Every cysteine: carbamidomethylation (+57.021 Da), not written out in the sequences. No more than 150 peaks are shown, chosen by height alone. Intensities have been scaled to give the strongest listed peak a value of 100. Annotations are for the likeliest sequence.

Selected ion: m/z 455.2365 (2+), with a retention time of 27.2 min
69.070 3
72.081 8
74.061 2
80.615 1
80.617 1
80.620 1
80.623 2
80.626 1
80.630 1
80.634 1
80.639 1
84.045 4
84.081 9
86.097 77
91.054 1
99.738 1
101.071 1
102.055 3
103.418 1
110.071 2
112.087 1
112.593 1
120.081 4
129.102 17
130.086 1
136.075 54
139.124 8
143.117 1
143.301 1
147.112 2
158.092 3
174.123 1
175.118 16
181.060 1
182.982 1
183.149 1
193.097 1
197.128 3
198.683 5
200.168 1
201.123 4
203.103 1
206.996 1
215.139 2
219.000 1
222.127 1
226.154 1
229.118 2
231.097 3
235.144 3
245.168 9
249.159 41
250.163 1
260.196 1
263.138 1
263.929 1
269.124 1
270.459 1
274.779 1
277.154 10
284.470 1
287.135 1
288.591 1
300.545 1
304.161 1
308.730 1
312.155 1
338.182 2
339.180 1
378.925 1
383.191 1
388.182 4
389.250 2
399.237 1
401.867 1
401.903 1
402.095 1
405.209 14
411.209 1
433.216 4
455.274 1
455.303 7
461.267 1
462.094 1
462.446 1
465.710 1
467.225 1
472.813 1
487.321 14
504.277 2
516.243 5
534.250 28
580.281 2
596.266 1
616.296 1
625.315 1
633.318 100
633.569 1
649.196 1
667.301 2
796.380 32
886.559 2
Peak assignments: y1 = 175.118, y2 = 304.161, y3 = 405.209, y4 = 534.250, y5 = 633.318, y6 = 796.380, b2 = 277.154, y1-NH3 = 158.092, y2-NH3 = 287.135, y3-NH3 = 388.182, y4-H2O = 516.243, y5-NH3 = 616.296, a2 = 249.159, internal VE-CO = 201.123, internal ET-CO = 203.103, internal VE = 229.118, internal ET = 231.097, internal YV-CO = 235.144, internal YV = 263.138, immonium V = 72.081, immonium T = 74.061, immonium E-H2O = 84.045, immonium L/I = 86.097, immonium E = 102.055, immonium R-NH3 = 112.087, immonium Y = 136.075, a2 isotope = 250.163
Best hit: IYVETER [confident]
Elemental formula: C40H64N10O14; Monoisotopic mass: 908.4603 Da; Explained intensity: 74%; Bonds covered: 6 of 6; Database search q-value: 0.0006; Taxon: Schistosoma mansoni; Observed mass: 908.458 Da; Residues the ladder does not order: none

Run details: Source organism: Schistosoma mansoni. Sample conditions: material: esophageal fragment of adult worm; time: adult, 45 days after mouse infection. Digestion protease: trypsin. Run on Q Exactive HF.